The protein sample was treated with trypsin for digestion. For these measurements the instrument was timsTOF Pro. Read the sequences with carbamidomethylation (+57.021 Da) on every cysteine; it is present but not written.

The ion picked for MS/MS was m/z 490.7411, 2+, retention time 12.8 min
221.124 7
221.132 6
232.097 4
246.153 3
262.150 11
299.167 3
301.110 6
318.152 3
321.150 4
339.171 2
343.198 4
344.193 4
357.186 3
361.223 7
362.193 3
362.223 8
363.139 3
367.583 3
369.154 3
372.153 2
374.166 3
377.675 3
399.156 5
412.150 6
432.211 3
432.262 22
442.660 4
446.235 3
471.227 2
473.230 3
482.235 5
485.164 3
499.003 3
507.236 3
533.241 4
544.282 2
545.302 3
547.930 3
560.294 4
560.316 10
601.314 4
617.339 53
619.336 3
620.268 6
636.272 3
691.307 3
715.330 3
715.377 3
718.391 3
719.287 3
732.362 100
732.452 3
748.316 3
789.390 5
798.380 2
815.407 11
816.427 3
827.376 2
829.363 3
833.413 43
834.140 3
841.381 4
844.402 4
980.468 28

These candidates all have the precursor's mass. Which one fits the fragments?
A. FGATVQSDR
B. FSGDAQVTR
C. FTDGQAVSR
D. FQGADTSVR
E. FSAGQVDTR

C.

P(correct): 0.99
Ions assigned: y_2+ +SR at 262.150 | y_3+ +V at 361.223 | y_4+ +A at 432.262 | y_5+ +Q at 560.316 | y_6+ +G at 617.339 | y_7+ +D at 732.362 | y_8+ +T at 833.413 | b_6+ at 620.268 | y_3-NH3+ at 344.193 | y_7-NH3+ at 715.330 | y_8-H2O+ at 815.407 | a_2+ at 221.132 | parent-NH3++ at 482.235 | internal DGQA at 372.153